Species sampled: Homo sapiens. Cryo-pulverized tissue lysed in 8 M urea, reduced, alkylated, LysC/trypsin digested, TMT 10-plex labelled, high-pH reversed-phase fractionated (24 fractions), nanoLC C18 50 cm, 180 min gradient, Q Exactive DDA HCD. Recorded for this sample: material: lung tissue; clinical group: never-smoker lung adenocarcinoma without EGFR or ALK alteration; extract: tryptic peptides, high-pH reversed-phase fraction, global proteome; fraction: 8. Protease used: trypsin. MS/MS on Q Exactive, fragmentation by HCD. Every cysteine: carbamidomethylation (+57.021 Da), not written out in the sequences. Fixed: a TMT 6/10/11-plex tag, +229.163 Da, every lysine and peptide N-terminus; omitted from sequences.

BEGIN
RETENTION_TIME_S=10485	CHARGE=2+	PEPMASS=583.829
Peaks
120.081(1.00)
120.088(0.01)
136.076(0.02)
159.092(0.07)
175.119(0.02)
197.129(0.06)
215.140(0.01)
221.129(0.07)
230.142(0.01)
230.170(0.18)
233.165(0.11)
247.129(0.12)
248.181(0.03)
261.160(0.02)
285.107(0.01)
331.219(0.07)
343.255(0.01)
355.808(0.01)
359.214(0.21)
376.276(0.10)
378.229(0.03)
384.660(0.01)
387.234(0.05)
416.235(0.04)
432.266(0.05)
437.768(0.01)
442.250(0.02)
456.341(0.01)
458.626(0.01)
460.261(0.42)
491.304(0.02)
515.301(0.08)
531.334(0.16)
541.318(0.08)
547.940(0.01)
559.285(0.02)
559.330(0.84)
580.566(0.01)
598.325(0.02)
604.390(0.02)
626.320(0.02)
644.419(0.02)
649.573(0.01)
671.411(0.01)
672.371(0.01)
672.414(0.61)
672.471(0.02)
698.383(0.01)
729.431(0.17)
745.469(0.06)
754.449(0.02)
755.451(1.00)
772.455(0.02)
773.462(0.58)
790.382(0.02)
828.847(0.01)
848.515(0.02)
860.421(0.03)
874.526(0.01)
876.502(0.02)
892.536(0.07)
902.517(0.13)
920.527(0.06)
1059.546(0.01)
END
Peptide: ETVLTFID
How sure: 0.99
Modified residues: only the fixed ones | Share of listed intensity explained: 84% | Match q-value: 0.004 | Source protein: Complement C5 (C5, P01031) | Residues: 158-165 | Protein's organism: Homo sapiens | Observed mass: 1165.643 Da
Ion assignments: 120.081 -> imm F; 197.129 -> internal LT-H2O; 215.140 -> internal LT; 230.170 -> cleaved tag; 233.165 -> internal FI-CO; 247.129 -> y2; 261.160 -> internal FI; 331.219 -> a1; 359.214 -> b1; 432.266 -> a2; 442.250 -> b2-H2O; 460.261 -> b2; 531.334 -> a3; 541.318 -> b3-H2O; 559.330 -> b3; 644.419 -> a4; 672.414 -> b4; 745.469 -> a5; 755.451 -> b5-H2O; 773.462 -> b5; 892.536 -> a6; 902.517 -> b6-H2O; 920.527 -> b6